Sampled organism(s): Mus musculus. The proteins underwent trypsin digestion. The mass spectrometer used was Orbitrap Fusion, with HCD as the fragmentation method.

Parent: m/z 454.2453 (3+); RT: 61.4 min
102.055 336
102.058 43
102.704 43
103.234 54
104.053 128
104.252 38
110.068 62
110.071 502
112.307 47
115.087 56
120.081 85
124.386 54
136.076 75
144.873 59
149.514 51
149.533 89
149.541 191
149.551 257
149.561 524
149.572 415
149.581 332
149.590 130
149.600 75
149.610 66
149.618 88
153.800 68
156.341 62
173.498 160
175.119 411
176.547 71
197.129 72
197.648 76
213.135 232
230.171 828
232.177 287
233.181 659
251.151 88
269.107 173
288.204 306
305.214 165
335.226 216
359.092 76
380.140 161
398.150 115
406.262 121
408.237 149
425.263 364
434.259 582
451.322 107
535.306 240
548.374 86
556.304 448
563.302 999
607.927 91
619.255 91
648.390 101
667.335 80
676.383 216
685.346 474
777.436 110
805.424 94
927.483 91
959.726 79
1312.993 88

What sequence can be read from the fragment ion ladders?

Precursor m/z 454.2453, charge 3+, neutral mass 1359.714 Da.

y ladder, read from the C-terminal end, beginning with water plus a proton (19.018):
y1 175.119: +156.101 = R
y2 288.204: +113.085 = L/I
y3 425.263: +137.059 = H
y4 556.304: +131.041 = M
y5 685.346: +129.042 = E
y7 927.483: +242.137 = a gap that could be E + L/I
The gap from the last y ion to the whole peptide (MH+) is 433.24, which corresponds to E with the terminal +304.21

Reading from the N-terminal end, the b series starts at a proton (1.007):
b1 434.259: +433.252 = E with the terminal +304.21
b2 563.302: +129.043 = E
b3 676.383: +113.081 = L/I
b4 805.424: +129.041 = E

Sequence matched: (+304.21)-EEIEMHLR (theoretical mass 1359.714 Da). The ladders do not distinguish L from I.

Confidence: confident
Fragment assignments: y1 (175.119); y2 (288.204); y3 (425.263); y3++ (213.135); y4 (556.304); y5 (685.346); y7 (927.483); b1 (434.259); b2 (563.302); b3 (676.383); b4 (805.424); y3-NH3 (408.237); y5-H2O (667.335); a1 (406.262); a2 (535.306); a3 (648.390); a4 (777.436); int. HL (251.151); int. MH (269.107); int. EMH-H2O (380.140); int. EMH (398.150); immonium E (102.055); immonium M (104.053); immonium H (110.071); cleaved tag (305.214)